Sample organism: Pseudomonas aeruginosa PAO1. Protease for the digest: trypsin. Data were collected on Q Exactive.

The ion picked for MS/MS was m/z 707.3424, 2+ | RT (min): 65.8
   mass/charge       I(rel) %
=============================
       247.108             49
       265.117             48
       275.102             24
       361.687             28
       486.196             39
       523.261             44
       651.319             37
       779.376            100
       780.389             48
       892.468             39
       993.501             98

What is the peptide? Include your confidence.
EYQTLQQYQGR 0.99

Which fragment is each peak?
265.117: a2
275.102: b2-H2O
523.261: y4
651.319: y5
779.376: y6
892.468: y7
993.501: y8

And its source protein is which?
DUF4349 domain-containing protein (PA3483, Q9HYC6), residues 143 to 153.

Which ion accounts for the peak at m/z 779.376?
That peak, m/z 779.376, is y6: the last 6 residues (QQYQGR), charge 1+.

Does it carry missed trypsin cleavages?
Zero.

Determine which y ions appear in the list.
y4, y5, y6, y7 and y8.